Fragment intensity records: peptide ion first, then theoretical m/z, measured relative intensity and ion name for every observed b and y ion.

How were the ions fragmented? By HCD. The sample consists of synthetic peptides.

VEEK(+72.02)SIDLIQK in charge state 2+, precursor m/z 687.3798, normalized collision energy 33
147.113 <319> = y(1)
229.118 <736> = b(2)
275.171 <334> = y(2)
358.161 <125> = b(3)
388.255 <254> = y(3)
501.340 <234> = y(4)
508.803 <62> = y(8)++
558.277 <76> = b(4)
573.324 <15> = y(9)++
616.366 <393> = y(5)
645.309 <90> = b(5)
729.451 <246> = y(6)
758.393 <64> = b(6)
816.483 <1000> = y(7)
873.420 <46> = b(7)
1016.599 <295> = y(8)
1145.641 <399> = y(9)
1274.684 <74> = y(10)

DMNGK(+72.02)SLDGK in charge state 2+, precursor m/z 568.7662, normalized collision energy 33
147.113 <136> = y(1)
204.134 <690> = y(2)
247.075 <343> = b(2)
319.161 <462> = y(3)
360.200 <18> = y(6)++
361.118 <70> = b(3)
388.711 <15> = y(7)++
418.139 <84> = b(4)
432.245 <185> = y(4)
445.733 <33> = y(8)++
511.253 <17> = y(9)++
519.277 <823> = y(5)
618.255 <26> = b(5)
719.393 <235> = y(6)
776.415 <797> = y(7)
890.458 <1000> = y(8)

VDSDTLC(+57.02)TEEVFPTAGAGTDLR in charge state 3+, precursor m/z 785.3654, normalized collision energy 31
175.119 <214> = y(1)
202.119 <9> = y(3)++
215.103 <169> = b(2)
288.203 <807> = y(2)
302.135 <76> = b(3)
380.701 <7> = y(8)++
403.230 <22> = y(3)
417.162 <36> = b(4)
431.225 <33> = y(9)++
479.751 <429> = y(10)++
504.278 <31> = y(4)
518.209 <56> = b(5)
553.285 <129> = y(11)++
561.299 <256> = y(5)
631.293 <109> = b(6)
632.336 <129> = y(6)
689.358 <638> = y(7)
760.395 <453> = y(8)
782.386 <2> = y(15)++
791.324 <32> = b(7)
861.442 <211> = y(9)
862.401 <3> = y(16)++
892.372 <16> = b(8)
958.495 <1000> = y(10)
1021.414 <58> = b(9)
1070.497 <5> = y(20)++
1105.564 <158> = y(11)
1150.457 <194> = b(10)
1204.632 <33> = y(12)
1249.525 <96> = b(11)
1396.594 <18> = b(12)
1723.796 <6> = y(16)

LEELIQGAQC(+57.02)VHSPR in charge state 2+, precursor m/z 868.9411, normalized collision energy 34
175.119 <1000> = y(1)
243.134 <612> = b(2)
272.172 <170> = y(2)
359.204 <118> = y(3)
372.177 <765> = b(3)
485.261 <277> = b(4)
496.263 <142> = y(4)
626.814 <108> = y(11)++
747.878 <98> = y(13)++
781.885 <736> = b(14)++
883.420 <213> = y(7)
954.457 <210> = y(8)
1011.479 <816> = y(9)
1139.537 <969> = y(10)
1252.621 <402> = y(11)
1562.763 <280> = b(14)

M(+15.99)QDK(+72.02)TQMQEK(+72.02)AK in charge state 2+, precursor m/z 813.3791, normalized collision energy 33
147.113 <656> = y(1)
218.150 <249> = y(2)
391.128 <269> = b(3)
418.266 <417> = y(3)
547.309 <527> = y(4)
675.367 <291> = y(5)
806.408 <280> = y(6)
934.466 <486> = y(7)
1035.514 <1000> = y(8)
1350.657 <457> = y(10)

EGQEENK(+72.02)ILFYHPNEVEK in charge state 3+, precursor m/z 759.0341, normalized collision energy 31
147.113 <563> = y(1)
276.155 <215> = y(2)
315.130 <213> = b(3)
358.185 <70> = y(6)++
375.224 <80> = y(3)
426.714 <156> = y(7)++
500.733 <20> = b(8)++
581.780 <217> = y(9)++
618.309 <54> = y(5)
630.809 <37> = b(10)++
638.322 <355> = y(10)++
694.864 <123> = y(11)++
712.341 <9> = b(11)++
715.362 <1000> = y(6)
794.922 <92> = y(12)++
851.944 <126> = y(13)++
852.421 <472> = y(7)
886.418 <77> = b(14)++
887.374 <96> = b(7)
916.465 <324> = y(14)++
980.986 <60> = y(15)++
1000.458 <61> = b(8)
1000.473 <61> = b(16)++
1015.484 <188> = y(8)
1073.526 <7> = y(17)++
1162.553 <201> = y(9)
1260.611 <46> = b(10)
1275.637 <174> = y(10)
1388.721 <30> = y(11)
1657.786 <21> = b(13)
1771.829 <13> = b(14)

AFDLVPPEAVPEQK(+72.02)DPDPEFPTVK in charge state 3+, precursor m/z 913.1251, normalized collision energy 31
147.113 <156> = y(1)
219.113 <292> = b(2)
246.181 <43> = y(2)
334.140 <1000> = b(3)
347.229 <59> = y(3)
444.282 <554> = y(4)
447.224 <415> = b(4)
515.266 <48> = y(9)++
546.292 <156> = b(5)
591.350 <134> = y(5)
801.388 <22> = y(13)++
817.445 <710> = y(7)
849.915 <41> = y(14)++
903.451 <5> = b(16)++
932.472 <8> = y(8)
940.477 <56> = b(9)
1029.525 <422> = y(9)
1096.542 <406> = y(19)++
1144.552 <148> = y(10)
1202.618 <29> = y(21)++
1246.597 <67> = b(22)++
1344.668 <108> = y(11)
1698.822 <121> = y(14)
1708.843 <9> = b(15)

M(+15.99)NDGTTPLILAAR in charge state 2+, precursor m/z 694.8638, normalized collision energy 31
175.119 <1000> = y(1)
246.156 <22> = y(2)
262.086 <180> = b(2)
317.193 <187> = y(3)
377.113 <113> = b(3)
427.777 <35> = y(8)++
430.277 <402> = y(4)
434.134 <14> = b(4)
535.182 <23> = b(5)
543.361 <124> = y(5)
621.346 <150> = y(12)++
636.229 <45> = b(6)
656.445 <32> = y(6)
753.498 <789> = y(7)
846.366 <29> = b(8)
854.546 <332> = y(8)
955.594 <149> = y(9)
1012.615 <290> = y(10)
1127.642 <248> = y(11)
1241.685 <38> = y(12)

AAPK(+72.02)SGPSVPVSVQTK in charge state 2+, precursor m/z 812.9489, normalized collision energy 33
143.081 <24> = b(2)
147.113 <89> = y(1)
240.134 <27> = b(3)
248.160 <115> = y(2)
376.219 <139> = y(3)
440.250 <54> = b(4)
475.287 <78> = y(4)
527.282 <33> = b(5)
562.320 <226> = y(5)
584.304 <24> = b(6)
661.388 <18> = y(6)
689.372 <17> = b(14)++
693.385 <41> = y(13)++
741.912 <658> = y(14)++
758.441 <1000> = y(7)
857.509 <63> = y(8)
867.457 <18> = b(9)
944.541 <35> = y(9)
1041.594 <306> = y(10)
1098.615 <367> = y(11)
1185.647 <733> = y(12)
1385.763 <52> = y(13)
1482.816 <35> = y(14)